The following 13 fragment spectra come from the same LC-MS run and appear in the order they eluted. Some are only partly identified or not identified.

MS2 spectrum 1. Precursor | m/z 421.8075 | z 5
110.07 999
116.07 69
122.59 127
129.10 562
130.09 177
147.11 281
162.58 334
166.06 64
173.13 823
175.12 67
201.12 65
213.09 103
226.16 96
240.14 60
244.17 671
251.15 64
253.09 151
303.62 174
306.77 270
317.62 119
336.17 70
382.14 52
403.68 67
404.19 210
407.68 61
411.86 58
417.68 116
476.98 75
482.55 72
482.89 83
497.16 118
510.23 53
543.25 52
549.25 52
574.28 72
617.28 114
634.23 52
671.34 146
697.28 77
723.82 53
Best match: SIHDEDHVEKKDPDTNPK via the M+1 peak
Chance of being right: 90%
Peak annotations:
147.11: y1
244.17: y2
122.59: y2^2+
574.28: y5
671.34: y6
336.17: y6^2+
201.12: b2
697.28: b6
417.68: b7^2+
549.25: b14^3+
129.10: y1-H2O
130.09: y1-NH3
226.16: y2-H2O
173.13: a2
213.09: internal-DP
251.15: internal-IH
253.09: internal-HD
382.14: internal-HDE
497.16: internal-HDED
110.07: immonium H

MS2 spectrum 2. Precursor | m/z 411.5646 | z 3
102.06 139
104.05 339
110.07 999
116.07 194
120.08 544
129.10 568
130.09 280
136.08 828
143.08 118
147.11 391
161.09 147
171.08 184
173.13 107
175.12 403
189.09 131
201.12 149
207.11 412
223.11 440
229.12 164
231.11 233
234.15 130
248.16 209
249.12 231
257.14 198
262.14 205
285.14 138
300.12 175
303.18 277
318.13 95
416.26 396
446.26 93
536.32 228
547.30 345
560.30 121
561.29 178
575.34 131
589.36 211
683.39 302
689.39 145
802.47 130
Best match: ISTELKDALDK
Chance of being right: 99%
Peak annotations:
147.11: y1
262.14: y2
446.26: y4
561.29: y5
689.39: y6
802.47: y7
560.30: y10^2+
201.12: b2
129.10: y1-H2O
130.09: y1-NH3
173.13: a2
102.06: immonium E

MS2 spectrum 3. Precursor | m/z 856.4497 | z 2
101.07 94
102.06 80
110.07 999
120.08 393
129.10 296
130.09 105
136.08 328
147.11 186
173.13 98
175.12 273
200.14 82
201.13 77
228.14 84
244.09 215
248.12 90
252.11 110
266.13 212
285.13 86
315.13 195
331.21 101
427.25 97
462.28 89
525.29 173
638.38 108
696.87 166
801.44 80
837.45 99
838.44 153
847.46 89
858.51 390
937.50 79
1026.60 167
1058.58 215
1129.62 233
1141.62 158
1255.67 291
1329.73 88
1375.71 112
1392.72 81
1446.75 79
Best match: GLFHNDFQLLGHGVR via the M+2 peak
Chance of being right: 99%
Peak annotations:
175.12: y1
331.21: y3
525.29: y5
638.38: y6
1026.60: y9
1141.62: y10
1255.67: y11
1392.72: y12
696.87: y12^2+
1375.71: y12-NH3
252.11: internal-HN
101.07: immonium Q
110.07: immonium H
120.08: immonium F

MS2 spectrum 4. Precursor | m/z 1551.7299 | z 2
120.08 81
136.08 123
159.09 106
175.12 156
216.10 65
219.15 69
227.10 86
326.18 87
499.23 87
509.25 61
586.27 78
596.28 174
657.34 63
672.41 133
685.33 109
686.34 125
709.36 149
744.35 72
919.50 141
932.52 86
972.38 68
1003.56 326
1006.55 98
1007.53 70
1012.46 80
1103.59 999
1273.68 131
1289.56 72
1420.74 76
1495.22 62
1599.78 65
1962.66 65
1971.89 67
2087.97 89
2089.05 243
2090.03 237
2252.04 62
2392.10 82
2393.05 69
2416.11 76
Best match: FVYNDAPEVDEESGEFGIPSPILSGNYR via the M+1 peak
Chance of being right: 85%
Runners-up: FVYN(+0.98)DAPEVDEESGEFGIPSPILSGNYR, 5%
The extra dalton could be deamidation or an isotope peak.
Peak annotations (top candidate):
175.12: y1
509.25: y4
596.28: y5
709.36: y6
919.50: y8
1006.55: y9
1103.59: y10
1273.68: y12
1420.74: y13
2392.10: y22
2393.05: b22
219.15: a2
227.10: internal-PE
120.08: immonium F
136.08: immonium Y

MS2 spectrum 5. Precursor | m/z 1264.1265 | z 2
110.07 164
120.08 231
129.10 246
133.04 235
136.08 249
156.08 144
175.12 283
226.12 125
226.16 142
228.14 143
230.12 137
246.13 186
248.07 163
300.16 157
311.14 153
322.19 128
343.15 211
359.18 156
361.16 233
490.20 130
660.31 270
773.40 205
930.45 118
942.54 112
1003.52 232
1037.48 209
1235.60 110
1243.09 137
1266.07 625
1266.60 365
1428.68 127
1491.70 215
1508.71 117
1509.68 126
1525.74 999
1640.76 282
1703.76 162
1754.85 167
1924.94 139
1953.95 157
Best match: ISC(+57.02)IEGLIDPYFDELRNENTK via the M+1 peak
Chance of being right: 90%
Peak annotations:
1003.52: y8
1428.68: y11
1525.74: y12
1640.76: y13
361.16: b3
660.31: b6
773.40: b7
129.10: y1-H2O
1508.71: y12-NH3
343.15: b3-H2O
300.16: internal-IEG
490.20: internal-SC(+57.02)IE
120.08: immonium F
133.04: immonium C(cam)
136.08: immonium Y

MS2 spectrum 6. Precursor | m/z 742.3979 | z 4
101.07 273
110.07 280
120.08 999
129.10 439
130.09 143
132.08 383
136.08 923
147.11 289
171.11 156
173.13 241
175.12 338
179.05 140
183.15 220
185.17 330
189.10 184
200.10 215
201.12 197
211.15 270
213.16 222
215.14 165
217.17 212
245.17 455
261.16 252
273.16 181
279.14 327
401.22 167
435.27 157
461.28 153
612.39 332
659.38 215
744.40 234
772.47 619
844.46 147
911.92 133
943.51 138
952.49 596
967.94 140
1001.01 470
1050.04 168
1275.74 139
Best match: IPTLLYAPPPPSASTIGLGNEQDLNPLR with a sodium ion in place of a proton (+21.982 Da) (unlocalised)
Chance of being right: 40%
Peak annotations:
175.12: y1
612.39: y5
952.49: y18^2+
1001.01: y19^2+
211.15: b2
772.47: b7
183.15: a2
461.28: internal-LLYA
659.38: internal-PTLLYA
101.07: immonium Q
136.08: immonium Y

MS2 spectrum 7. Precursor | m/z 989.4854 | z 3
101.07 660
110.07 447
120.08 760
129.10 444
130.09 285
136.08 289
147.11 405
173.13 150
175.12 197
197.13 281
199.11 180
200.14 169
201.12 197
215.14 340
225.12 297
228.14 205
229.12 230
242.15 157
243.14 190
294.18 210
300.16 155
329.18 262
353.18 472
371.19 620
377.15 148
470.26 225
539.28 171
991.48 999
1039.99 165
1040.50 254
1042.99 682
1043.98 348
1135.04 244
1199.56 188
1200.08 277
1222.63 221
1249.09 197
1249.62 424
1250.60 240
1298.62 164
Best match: ELQVVEAIPNELDQSHVDFLETSGFK with a sodium ion in place of a proton (+21.982 Da); the site is not settled
Chance of being right: 40%
Peak annotations:
147.11: y1
294.18: y2
539.28: y5
1042.99: y18^2+
1135.04: y20^2+
1199.56: y21^2+
1249.09: y22^2+
1298.62: y23^2+
243.14: b2
371.19: b3
470.26: b4
1222.63: b11
129.10: y1-H2O
130.09: y1-NH3
225.12: b2-H2O
353.18: b3-H2O
215.14: a2
200.14: internal-QV-CO
201.12: internal-VE-CO
228.14: internal-QV
229.12: internal-VE
242.15: internal-LQ
300.16: internal-VEA
101.07: immonium Q
110.07: immonium H
120.08: immonium F

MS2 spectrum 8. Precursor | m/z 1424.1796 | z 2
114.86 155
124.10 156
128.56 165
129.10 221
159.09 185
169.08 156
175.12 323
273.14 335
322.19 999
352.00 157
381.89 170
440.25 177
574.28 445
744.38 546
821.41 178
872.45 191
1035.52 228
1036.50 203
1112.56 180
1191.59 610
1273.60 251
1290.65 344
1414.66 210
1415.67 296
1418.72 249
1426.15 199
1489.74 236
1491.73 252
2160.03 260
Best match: NWGNDVDQGLEQAQVGVYQAVHDFR via the M+2 peak
Chance of being right: 85%
Peak annotations:
175.12: y1
322.19: y2
574.28: y4
744.38: y6
872.45: y7
1035.52: y8
1191.59: y10
1290.65: y11
1418.72: y12
1489.74: y13
2160.03: y19
273.14: a2
1414.66: precursor-NH3^2+
159.09: immonium W

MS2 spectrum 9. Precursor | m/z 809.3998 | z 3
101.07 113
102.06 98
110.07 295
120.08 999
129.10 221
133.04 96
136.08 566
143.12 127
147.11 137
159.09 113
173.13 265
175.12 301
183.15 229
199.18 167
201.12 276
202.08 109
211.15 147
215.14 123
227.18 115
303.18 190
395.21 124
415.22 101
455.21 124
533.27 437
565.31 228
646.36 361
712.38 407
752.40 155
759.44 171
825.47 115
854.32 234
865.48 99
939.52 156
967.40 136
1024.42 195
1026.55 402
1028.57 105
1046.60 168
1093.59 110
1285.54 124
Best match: LEDHDDEIGFGGISNLFGLGYR via the M+2 peak
Chance of being right: 90%
Peak annotations:
175.12: y1
395.21: y3
565.31: y5
712.38: y6
825.47: y7
939.52: y8
1026.55: y9
854.32: b7
967.40: b8
1024.42: b9
1285.54: b12
215.14: a2
173.13: internal-IS-CO
201.12: internal-IS
202.08: internal-SN
102.06: immonium E
110.07: immonium H
120.08: immonium F
136.08: immonium Y

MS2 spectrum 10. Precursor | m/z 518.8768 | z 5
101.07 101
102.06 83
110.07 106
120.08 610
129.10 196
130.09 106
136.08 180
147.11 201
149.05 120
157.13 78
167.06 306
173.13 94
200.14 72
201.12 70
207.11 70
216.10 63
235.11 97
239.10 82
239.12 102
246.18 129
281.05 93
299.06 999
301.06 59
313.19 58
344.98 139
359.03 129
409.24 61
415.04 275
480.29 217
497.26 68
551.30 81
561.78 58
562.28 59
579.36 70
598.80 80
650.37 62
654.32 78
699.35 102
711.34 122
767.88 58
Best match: KELNHLEEEGQNLLSQFVAYVK via the M+2 peak
Chance of being right: 90%
Peak annotations:
147.11: y1
246.18: y2
409.24: y3
480.29: y4
579.36: y5
497.26: b8^2+
561.78: b9^2+
654.32: b11^2+
711.34: b12^2+
767.88: b13^2+
129.10: y1-H2O
130.09: y1-NH3
101.07: immonium Q
102.06: immonium E
110.07: immonium H
120.08: immonium F
136.08: immonium Y
562.28: b9^2+ isotope

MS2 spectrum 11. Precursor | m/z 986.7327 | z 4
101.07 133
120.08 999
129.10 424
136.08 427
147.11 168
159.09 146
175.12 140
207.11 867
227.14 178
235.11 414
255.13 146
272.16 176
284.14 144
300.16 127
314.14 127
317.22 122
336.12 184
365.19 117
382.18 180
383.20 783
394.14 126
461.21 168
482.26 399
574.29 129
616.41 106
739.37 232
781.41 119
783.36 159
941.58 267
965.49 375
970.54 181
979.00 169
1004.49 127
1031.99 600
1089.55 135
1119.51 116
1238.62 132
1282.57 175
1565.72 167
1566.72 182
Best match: SFFM(+15.99)DFKPTDNEEGNDIYNSIETYKPLDSVIGIK via the M+1 peak
Chance of being right: 55%
Peak annotations:
147.11: y1
317.22: y3
616.41: y6
941.58: y9
970.54: y17^2+
235.11: b2
382.18: b3
129.10: y1-H2O
207.11: a2
314.14: internal-PTD
120.08: immonium F
136.08: immonium Y

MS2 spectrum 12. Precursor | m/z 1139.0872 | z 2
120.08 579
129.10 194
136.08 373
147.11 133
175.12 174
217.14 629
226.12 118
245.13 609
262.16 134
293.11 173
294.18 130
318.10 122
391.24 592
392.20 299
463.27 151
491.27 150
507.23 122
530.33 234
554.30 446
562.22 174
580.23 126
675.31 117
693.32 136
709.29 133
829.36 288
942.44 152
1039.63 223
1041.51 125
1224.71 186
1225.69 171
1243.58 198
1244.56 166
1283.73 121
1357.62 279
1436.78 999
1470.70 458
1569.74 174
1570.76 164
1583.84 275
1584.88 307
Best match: ASYEELFPDANPLALDLLER via the M+1 peak
Chance of being right: 90%
Peak annotations:
175.12: y1
530.33: y4
1039.63: y9
1224.71: y11
1436.78: y13
1583.84: y14
580.23: b5
693.32: b6
562.22: b5-H2O
675.31: b6-H2O
120.08: immonium F
136.08: immonium Y

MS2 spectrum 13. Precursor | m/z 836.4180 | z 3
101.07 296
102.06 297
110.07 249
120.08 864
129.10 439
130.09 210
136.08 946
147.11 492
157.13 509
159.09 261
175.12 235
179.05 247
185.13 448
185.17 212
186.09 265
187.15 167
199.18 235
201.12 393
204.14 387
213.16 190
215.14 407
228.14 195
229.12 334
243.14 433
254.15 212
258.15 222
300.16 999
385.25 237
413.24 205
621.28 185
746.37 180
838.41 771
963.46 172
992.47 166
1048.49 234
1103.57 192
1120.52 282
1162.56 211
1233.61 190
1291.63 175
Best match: LADLIEENAELLAQIETWDNGK + a sodium ion in place of a proton (+21.982 Da) (site open)
Chance of being right: 40%
Peak annotations:
147.11: y1
204.14: y2
185.13: b2
300.16: b3
413.24: b4
1120.52: b10
1233.61: b11
129.10: y1-H2O
130.09: y1-NH3
157.13: a2
385.25: a4
101.07: immonium Q
102.06: immonium E
159.09: immonium W

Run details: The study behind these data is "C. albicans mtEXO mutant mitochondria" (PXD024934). Organism of origin: Candida albicans. Sample details: material: isolated mitochondria; extract: FASP trypsin digest. The protein sample was treated with trypsin for digestion. Data were collected with HCD fragmentation on LTQ Orbitrap Elite.